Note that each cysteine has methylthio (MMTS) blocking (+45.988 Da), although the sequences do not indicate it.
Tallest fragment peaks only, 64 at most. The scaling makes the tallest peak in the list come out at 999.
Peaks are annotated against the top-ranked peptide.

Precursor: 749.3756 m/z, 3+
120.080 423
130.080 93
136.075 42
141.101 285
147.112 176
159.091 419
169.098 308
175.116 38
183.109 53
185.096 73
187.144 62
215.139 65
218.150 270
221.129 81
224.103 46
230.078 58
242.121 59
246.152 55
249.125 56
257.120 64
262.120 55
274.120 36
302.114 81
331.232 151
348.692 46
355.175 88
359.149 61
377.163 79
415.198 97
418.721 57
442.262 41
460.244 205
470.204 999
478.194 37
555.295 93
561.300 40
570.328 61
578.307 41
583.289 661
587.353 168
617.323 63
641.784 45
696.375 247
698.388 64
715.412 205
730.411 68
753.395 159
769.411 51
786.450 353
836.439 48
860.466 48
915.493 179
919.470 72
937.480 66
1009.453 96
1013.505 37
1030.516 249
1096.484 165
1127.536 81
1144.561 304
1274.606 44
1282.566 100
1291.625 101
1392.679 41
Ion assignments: 147.11 [y1], 218.15 [y2], 331.23 [y3], 587.35 [y5], 715.41 [y6], 786.45 [y7], 915.49 [y8], 1030.52 [y9], 1144.56 [y10], 1291.63 [y11], 1392.68 [y12], 169.10 [b2], 355.18 [b3], 470.20 [b4], 583.29 [b5], 696.38 [b6], 753.40 [b7], 570.33 [y5-NH3], 698.39 [y6-NH3], 1127.54 [y10-NH3], 1274.61 [y11-NH3], 836.44 [b8-H2O], 937.48 [b9-H2O], 141.10 [a2], 555.30 [a5], 221.13 [internal-TF-CO], 230.08 [internal-ND], 249.13 [internal-TF], 262.12 [internal-FN], 274.12 [internal-WD-CO], 302.11 [internal-WD], 415.20 [internal-WDL], 478.19 [internal-TFND], 120.08 [imm F], 159.09 [imm W]
Candidate sequences:
- [Delta:H(2)C(2)]-AAWDLLGTTFNDEAQQQLAK - probable
Mods: an acetaldehyde adduct on the N-terminus; Precursor error: +1.5 ppm; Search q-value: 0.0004; Protein: GLOBIN domain-containing protein (HPBE_LOCUS21819, A0A183GH14)

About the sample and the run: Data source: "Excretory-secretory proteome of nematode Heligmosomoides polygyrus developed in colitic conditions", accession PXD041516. The biological source of the sample is Heligmosomoides polygyrus bakeri. Sample details: material: excretory-secretory products; time: L4 stage (6 days post infection). The enzyme used for digestion was trypsin. Note that the instrument was LTQ Orbitrap Elite.